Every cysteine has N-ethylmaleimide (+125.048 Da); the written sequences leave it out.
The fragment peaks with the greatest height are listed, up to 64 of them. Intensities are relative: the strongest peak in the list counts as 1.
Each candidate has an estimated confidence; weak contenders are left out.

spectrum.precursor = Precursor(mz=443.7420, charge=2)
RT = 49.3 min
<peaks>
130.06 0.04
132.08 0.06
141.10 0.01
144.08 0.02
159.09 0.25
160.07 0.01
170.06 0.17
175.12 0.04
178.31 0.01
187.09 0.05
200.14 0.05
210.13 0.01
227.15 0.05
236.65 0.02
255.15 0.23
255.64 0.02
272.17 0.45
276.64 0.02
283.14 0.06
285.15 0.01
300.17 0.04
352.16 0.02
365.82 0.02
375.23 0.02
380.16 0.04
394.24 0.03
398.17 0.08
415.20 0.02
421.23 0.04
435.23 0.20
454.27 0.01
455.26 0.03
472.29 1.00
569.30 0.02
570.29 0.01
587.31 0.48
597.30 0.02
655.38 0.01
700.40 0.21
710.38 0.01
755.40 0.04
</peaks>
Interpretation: WIDPSLR
Match probability: 0.99
Mods: none; Formula: C41H63N11O11; Calculated monoisotopic mass: 885.4709 Da; Mass error: -1.6 ppm; Matched intensity: 71%; Cleavages seen: 5 of 6; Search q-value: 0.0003; Observed mass: 885.469 Da
Identified fragments: 175.12 [y1 +R]; 375.23 [y3 +SL]; 472.29 [y4 +P]; 236.65 [y4 2+]; 587.31 [y5 +D]; 700.40 [y6 +I]; 300.17 [b2 +WI]; 415.20 [b3 +D]; 454.27 [y4-H2O]; 455.26 [y4-NH3]; 569.30 [y5-H2O]; 570.29 [y5-NH3]; 285.15 [y5-H2O 2+]; 272.17 [a2]; 435.23 [precursor-NH3 2+]; 159.09 [immonium W]

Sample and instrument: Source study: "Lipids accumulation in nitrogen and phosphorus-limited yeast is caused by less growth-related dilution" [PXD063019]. The study's record names Yarrowia lipolytica and Rhodotorula toruloides. Recorded for this sample: strain: IFO0880; material: cells; method: label-free data-dependent acquisition, Orbitrap Fusion Lumos. Peptides were produced with trypsin as the protease. The technique used to fragment the peptides was HCD.